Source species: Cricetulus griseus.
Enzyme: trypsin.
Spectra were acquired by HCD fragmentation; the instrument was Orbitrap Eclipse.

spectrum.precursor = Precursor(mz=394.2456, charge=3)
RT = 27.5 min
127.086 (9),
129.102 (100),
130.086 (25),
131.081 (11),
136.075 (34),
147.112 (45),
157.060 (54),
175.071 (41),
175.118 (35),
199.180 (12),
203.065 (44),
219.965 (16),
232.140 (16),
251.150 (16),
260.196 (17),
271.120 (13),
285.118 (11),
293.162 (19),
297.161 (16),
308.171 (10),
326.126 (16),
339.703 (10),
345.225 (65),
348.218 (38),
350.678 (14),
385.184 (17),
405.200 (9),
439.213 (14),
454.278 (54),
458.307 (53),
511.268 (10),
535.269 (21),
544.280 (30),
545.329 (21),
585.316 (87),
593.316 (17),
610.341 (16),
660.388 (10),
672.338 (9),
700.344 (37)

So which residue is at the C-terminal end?
Arginine (R).

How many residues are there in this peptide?
The peptide is 10 residues long.

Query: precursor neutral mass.
Using (m/z − 1.00728) × 3, the mass is 1179.715 Da.

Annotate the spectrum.
175.12	y1
232.14	y2
297.16	b5-NH3++
345.23	y3
458.31	y4
593.32	b5-NH3
610.34	b5

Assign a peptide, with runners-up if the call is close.
KRPNNLIIGR 99%

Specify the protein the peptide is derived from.
Ribosome production factor 2 homolog (H671_2g6075, A0A061IHR8), residues 337 to 346 (shared; other genes: 2).

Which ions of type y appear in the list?
y1, y2, y3 and y4.

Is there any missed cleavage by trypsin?
It contains 1, located after K1.